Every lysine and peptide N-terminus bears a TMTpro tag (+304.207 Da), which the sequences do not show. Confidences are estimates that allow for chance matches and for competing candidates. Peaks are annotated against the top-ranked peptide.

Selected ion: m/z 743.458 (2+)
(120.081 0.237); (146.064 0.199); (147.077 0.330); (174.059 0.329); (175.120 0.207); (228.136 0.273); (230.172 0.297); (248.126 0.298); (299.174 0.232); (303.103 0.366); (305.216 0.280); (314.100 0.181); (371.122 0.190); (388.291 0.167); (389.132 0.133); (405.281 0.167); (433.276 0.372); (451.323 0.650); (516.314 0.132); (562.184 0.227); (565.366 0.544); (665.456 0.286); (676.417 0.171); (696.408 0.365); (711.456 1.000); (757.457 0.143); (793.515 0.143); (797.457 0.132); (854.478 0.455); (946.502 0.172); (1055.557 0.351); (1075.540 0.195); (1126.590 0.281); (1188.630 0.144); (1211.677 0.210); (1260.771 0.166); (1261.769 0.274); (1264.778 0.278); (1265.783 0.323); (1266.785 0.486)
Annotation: y1+ = 451.323, y3+ = 665.456, y4+ = 793.515, b1+ = 433.276, b2-CH4SO+ = 516.314, b4-CH4SO+ = 757.457, a1+ = 405.281, precursor-CH4SO++ = 711.456, cleaved tag = 305.216
Plausible peptides:
* QM(ox)LQTLK - fairly confident
Mods: oxidation on M2
Chemical formula: C53[13C]14H118N12[15N]4O18S
Bonds covered: 4 of 6
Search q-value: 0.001
Neutral mass: 1484.901 Da

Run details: Taxonomy: Mus musculus. The sample: run type: fraction series; material: hippocampus; fraction: 20. Digestion of the proteins employed trypsin. Fragment spectra were generated by HCD and measured on Orbitrap Exploris 480.